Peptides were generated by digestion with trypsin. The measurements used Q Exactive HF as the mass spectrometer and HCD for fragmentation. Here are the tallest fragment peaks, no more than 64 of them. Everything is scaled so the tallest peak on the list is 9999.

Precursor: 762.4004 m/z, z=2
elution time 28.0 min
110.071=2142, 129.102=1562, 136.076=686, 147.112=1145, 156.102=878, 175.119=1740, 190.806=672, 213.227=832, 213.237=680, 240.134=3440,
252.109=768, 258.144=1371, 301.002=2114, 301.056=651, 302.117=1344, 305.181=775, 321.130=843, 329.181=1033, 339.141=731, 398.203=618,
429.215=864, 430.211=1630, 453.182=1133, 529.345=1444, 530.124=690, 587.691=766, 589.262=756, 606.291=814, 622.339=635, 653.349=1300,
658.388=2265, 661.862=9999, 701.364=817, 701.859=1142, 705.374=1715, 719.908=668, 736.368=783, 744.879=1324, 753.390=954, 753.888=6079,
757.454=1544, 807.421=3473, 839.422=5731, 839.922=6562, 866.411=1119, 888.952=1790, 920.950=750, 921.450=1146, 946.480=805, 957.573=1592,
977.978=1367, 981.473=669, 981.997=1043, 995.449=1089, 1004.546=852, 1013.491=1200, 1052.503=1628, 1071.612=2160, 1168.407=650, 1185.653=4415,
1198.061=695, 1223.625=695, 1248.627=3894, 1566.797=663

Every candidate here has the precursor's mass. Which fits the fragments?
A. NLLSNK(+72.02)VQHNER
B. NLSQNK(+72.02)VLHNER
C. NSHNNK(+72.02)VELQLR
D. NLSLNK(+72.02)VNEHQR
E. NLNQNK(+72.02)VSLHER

(C)
Count of matched b and y ions: 2 for A, 2 for B, 13 for C, 2 for D and 2 for E.

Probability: 0.90
Fragment matches: 661.862: y10²⁺, 753.888: precursor-NH3²⁺, 1185.653: y9, 658.388: y5, 1071.612: y8, 110.071: imm. H, 175.119: y1, 705.374: y11²⁺, 957.573: y7, 757.454: y6, 529.345: y4, 653.349: y10-NH3²⁺, 453.182: b4, 866.411: b7, 995.449: b8, 753.390: precursor-H2O²⁺, 321.130: b3-H2O, 252.109: HN internal, 339.141: b3